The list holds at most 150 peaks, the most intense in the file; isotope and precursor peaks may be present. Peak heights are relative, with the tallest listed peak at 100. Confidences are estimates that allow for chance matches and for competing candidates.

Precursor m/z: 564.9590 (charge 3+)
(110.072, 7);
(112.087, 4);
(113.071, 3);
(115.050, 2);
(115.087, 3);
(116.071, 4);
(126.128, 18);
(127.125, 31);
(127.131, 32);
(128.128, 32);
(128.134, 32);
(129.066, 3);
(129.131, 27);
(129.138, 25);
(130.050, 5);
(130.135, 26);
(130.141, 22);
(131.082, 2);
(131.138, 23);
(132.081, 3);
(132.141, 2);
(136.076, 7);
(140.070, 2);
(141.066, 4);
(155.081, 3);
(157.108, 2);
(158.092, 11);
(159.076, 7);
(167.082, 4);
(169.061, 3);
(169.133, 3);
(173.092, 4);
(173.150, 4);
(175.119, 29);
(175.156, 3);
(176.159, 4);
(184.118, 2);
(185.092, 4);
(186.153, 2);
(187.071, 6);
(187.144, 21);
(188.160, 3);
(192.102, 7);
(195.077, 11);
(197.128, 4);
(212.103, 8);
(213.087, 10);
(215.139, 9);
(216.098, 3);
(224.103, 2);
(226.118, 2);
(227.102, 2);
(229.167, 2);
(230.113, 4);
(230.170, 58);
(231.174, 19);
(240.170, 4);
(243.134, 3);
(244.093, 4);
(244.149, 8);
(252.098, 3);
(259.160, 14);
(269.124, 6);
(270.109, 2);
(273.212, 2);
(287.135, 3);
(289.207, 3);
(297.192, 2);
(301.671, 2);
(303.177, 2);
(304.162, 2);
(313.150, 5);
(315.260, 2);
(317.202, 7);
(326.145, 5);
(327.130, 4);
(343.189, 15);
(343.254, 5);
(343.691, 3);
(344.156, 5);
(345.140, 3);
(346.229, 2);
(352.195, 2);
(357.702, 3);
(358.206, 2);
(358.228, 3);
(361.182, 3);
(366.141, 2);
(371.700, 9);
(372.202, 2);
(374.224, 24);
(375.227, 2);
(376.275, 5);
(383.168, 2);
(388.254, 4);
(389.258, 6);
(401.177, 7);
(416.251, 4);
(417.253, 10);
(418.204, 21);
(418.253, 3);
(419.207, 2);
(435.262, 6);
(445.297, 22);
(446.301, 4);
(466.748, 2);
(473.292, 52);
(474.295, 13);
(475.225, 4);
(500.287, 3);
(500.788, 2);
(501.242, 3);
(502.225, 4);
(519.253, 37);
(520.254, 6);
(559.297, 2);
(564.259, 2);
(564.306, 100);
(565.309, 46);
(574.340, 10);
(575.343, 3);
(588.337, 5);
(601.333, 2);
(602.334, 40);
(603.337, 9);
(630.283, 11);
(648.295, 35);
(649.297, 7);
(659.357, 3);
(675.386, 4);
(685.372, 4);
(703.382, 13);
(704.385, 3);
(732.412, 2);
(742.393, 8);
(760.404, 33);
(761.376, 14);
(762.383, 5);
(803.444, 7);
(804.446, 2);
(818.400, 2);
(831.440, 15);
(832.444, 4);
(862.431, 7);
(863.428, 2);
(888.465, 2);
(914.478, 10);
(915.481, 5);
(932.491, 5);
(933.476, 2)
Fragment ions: 230.17 -> whole tag | 473.29 -> b3 | 602.33 -> b4 | 519.25 -> y5 | 648.30 -> y6 | 760.40 -> b6 | 128.13 -> reporter | 127.13 -> reporter | 128.13 -> reporter | 127.13 -> reporter | 175.12 -> y1 | 129.13 -> reporter | 130.14 -> reporter | 129.14 -> reporter | 374.22 -> b2 | 131.14 -> reporter | 130.14 -> reporter | 445.30 -> a3 | 418.20 -> y4 | 187.14 -> internal TL-CO | 231.17 -> whole tag 13C | 126.13 -> reporter | 831.44 -> b7 | 761.38 -> y7 | 703.38 -> b5 | 474.30 -> b3 13C | 630.28 -> y6-H2O | 158.09 -> y1-NH3 | 574.34 -> a4 | 914.48 -> b8-H2O | 603.34 -> b4 13C | 215.14 -> internal TL | 212.10 -> internal TGA-H2O | 742.39 -> b6-H2O | 649.30 -> y6 13C | 401.18 -> y4-NH3 | 862.43 -> y8 | 317.20 -> b1 | 803.44 -> a7 | 159.08 -> internal TG | 520.25 -> y5 13C | 187.07 -> internal GE | 344.16 -> y3-NH3 | 915.48 -> b8-H2O 13C | 932.49 -> b8 | 762.38 -> y7 13C | 197.13 -> internal TL-H2O | 141.07 -> internal TG-H2O | 173.09 -> internal AT | 244.09 -> internal GGE | 675.39 -> a5 | 446.30 -> a3 13C | 502.23 -> y5-NH3 | 832.44 -> b7 13C | 230.11 -> internal TGA | 112.09 -> R-NH3 immonium | 685.37 -> b5-H2O | 216.10 -> internal TGG | 287.14 -> y2-NH3 | 243.13 -> internal LE | 361.18 -> y3 | 501.24 -> y5-H2O | 169.06 -> internal GE-H2O | 575.34 -> a4 13C | 289.21 -> a1 | 155.08 -> internal AT-H2O | 345.14 -> internal ETGG | 129.07 -> internal GA | 704.39 -> b5 13C | 375.23 -> b2 13C | 863.43 -> y8 13C | 804.45 -> a7 13C | 419.21 -> y4 13C | 131.08 -> internal TG-CO | 132.14 -> reporter 13C | 115.05 -> internal GG | 732.41 -> a6 | 346.23 -> a2 | 157.11 -> y1-H2O | 304.16 -> y2
Match: [TMT6plex]-SGVETGATLETGGER, probability 99%
PTMs: a TMT 6/10/11-plex tag on the N-terminus
Elemental formula: C66[13C]4H118N19[15N]O28
Explained intensity: 69%
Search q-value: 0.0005
Measured neutral mass: 1691.855 Da

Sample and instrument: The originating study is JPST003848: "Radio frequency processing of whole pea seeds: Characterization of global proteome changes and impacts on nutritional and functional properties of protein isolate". Sample organism: Lathyrus oleraceus subsp. oleraceus. Sample conditions: material: seed protein isolate. Protein cleavage by trypsin. Recorded with HCD fragmentation (instrument: Q Exactive).